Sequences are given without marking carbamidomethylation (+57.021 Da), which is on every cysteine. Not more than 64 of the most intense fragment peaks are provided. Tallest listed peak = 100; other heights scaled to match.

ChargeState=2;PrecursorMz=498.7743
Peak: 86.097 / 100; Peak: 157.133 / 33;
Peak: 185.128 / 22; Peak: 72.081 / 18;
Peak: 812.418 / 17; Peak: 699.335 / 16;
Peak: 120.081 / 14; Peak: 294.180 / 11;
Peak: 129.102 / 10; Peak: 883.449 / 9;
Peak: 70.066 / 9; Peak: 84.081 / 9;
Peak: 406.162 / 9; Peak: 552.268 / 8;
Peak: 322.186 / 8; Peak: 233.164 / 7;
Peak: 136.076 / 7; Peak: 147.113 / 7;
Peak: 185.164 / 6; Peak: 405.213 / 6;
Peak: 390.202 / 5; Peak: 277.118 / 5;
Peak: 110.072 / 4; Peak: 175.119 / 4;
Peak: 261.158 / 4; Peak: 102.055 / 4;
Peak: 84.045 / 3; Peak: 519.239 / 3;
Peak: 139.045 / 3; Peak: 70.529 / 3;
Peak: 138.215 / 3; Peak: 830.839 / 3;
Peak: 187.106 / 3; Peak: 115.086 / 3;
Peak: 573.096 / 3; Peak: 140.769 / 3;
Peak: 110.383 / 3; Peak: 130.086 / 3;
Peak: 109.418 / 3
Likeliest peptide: LALFEEFK 99%
Formula: C49H73N9O13; Share of listed intensity explained: 77%; Cleavages seen: 6 of 7; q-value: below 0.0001; Protein: L-rhamnose isomerase (rhaA, A0ABN3ZCZ2); Residues: 372-379; Observed mass: 995.534 Da; Order taken from the database: none
Fragment ions:
mz,ion
84.045,Imm-E-H2O
84.081,Imm-K-NH3
86.097,Imm-L/I
102.055,Imm-E
120.081,Imm-F
129.102,y1-H2O
130.086,y1-NH3
147.113,y1
157.133,a2
185.128,b2
233.164,LF-CO internal
261.158,LF internal
277.118,FE internal
294.180,y2
390.202,LFE internal
405.213,y3-H2O
406.162,FEE internal
552.268,y4
699.335,y5
812.418,y6
883.449,y7

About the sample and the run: The sample under study is from Bacillus atrophaeus ATCC 9372. The sample: strain: ATCC 9372; material: spores; extract: SDS-PAGE single band, trypsin digest. The protein sample was treated with trypsin for digestion. The mass spectrometer used for acquisition was Q Exactive HF.